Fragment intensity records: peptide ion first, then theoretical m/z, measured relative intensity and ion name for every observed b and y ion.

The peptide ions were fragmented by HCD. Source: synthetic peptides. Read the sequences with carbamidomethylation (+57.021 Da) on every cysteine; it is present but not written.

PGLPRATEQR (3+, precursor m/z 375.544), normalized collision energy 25
155.08 6 b2
175.12 2 y1
268.17 2 b3
303.18 8 y2
411.73 1 b8²⁺
429.23 19 y7²⁺
485.78 11 y8²⁺
514.29 100 y9²⁺

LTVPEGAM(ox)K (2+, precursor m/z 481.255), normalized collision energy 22
215.14 20 b2
314.21 2 b3
324.65 14 y6²⁺
374.19 23 y7²⁺
422.21 2 y4
551.25 1 y5
648.30 100 y6
747.37 25 y7
848.42 6 y8

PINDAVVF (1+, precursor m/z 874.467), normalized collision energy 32
211.14 19 b2
325.19 49 b3
440.21 82 b4
511.25 100 b5
610.32 49 b6
709.39 5 b7

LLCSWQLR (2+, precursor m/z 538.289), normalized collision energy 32
175.12 8 y1
227.18 15 b2
288.20 6 y2
387.21 4 b3
416.26 9 y3
425.21 10 y6²⁺
481.75 2 y7²⁺
602.34 18 y4
689.37 43 y5
849.40 100 y6
962.49 11 y7

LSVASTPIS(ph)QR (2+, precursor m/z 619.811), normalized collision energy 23
175.12 4 y1
201.12 16 b2
300.19 24 b3
303.18 4 y2
340.66 3 y5²⁺
371.23 38 b4
434.70 4 y7²⁺
458.26 9 b5
470.18 8 y3
519.75 40 y9²⁺
559.31 13 b6
563.27 11 y10²⁺
680.31 100 y5
781.36 47 y6
868.39 85 y7
939.43 71 y8
1038.50 12 y9
1125.53 4 y10

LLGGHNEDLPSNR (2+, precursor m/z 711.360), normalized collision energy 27
175.12 7 y1
227.18 7 b2
289.16 2 y2
376.19 3 y3
473.25 56 y4
478.28 18 b5
541.25 34 y9²⁺
569.77 17 y10²⁺
586.33 56 y5
592.32 10 b6
598.28 100 y11²⁺
654.82 39 y12²⁺
701.36 14 y6
721.36 9 b7
830.40 16 y7
836.39 37 b8
944.44 36 y8
949.47 28 b9
1081.50 5 y9
1133.56 1 b11
1138.52 3 y10
1195.55 21 y11
1247.60 2 b12

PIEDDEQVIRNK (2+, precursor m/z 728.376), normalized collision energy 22
147.11 30 y1
211.14 60 b2
261.16 30 y2
340.19 39 b3
417.26 73 y3
455.21 51 b4
530.34 52 y4
570.24 100 b5
623.31 99 y10²⁺
655.32 43 b11²⁺
679.85 57 y11²⁺
757.47 41 y6
886.51 51 y7
926.41 37 b8
1116.56 56 y9
1195.60 46 b10
1245.61 67 y10

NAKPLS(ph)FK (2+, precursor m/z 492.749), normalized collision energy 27
147.11 71 y1
186.09 71 b2
294.18 43 y2
314.18 31 b3
400.21 17 y6²⁺
524.32 9 b5
671.32 100 y5
799.41 32 y6
870.45 8 y7

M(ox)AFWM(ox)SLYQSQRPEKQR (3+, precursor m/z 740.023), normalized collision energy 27
175.12 6 y1
219.08 33 b2
366.15 31 b3
431.27 4 y3
514.78 6 y8²⁺
552.23 8 b4
578.81 10 y9²⁺
657.37 4 y5
660.34 22 y10²⁺
716.89 12 y11²⁺
760.40 71 y12²⁺
833.92 61 y13²⁺
926.96 100 y14²⁺
1000.49 57 y15²⁺
1036.01 6 y16²⁺

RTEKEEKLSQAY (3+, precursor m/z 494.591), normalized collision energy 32
182.08 100 y1
253.12 26 y2
258.16 4 b2
322.67 6 b5²⁺
387.20 19 b3
451.24 13 b7²⁺
484.24 1 y8²⁺
507.78 22 b8²⁺
515.29 13 b4
551.30 15 b9²⁺
615.33 32 b10²⁺
644.34 6 b5
650.85 47 b11²⁺
709.39 2 y6
773.38 6 b6
838.43 1 y7
901.47 6 b7
1014.56 3 b8

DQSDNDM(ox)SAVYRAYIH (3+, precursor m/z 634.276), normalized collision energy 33
156.08 100 y1
244.09 37 b2
269.16 13 y2
331.12 3 b3
411.72 2 y6²⁺
432.22 2 y3
461.25 3 y7²⁺
496.77 3 y8²⁺
503.26 2 y4
540.29 5 y9²⁺
613.80 4 y10²⁺
659.36 2 y5
671.32 4 y11²⁺
728.34 4 y12²⁺
785.85 2 y13²⁺
822.43 5 y6
829.37 8 y14²⁺
921.49 4 y7
992.53 2 y8
1079.56 3 y9

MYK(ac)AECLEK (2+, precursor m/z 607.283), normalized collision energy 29
147.11 10 y1
276.16 7 y2
295.11 17 b2
389.24 5 y3
460.23 30 y7²⁺
465.22 37 b3
536.25 4 b4
541.76 41 y8²⁺
549.27 17 y4
665.30 2 b5
678.31 27 y5
749.35 100 y6
825.33 2 b6
919.46 98 y7
1082.52 27 y8

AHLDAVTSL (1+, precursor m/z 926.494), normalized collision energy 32
209.10 77 b2
320.18 2 y3
322.19 50 b3
437.21 58 b4
508.25 100 b5
607.32 71 b6
708.37 18 b7
795.40 8 b8
855.46 4 y8

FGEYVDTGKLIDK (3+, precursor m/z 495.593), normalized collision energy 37
147.11 33 y1
205.10 60 b2
262.14 58 y2
308.71 2 y5²⁺
334.14 23 b3
337.22 2 y6²⁺
375.22 26 y3
387.74 18 y7²⁺
445.25 18 y8²⁺
488.31 35 y4
494.79 13 y9²⁺
497.20 4 b4
576.32 7 y10²⁺
616.40 12 y5
673.42 35 y6
774.47 48 y7
889.50 100 y8
988.57 35 y9
1151.63 8 y10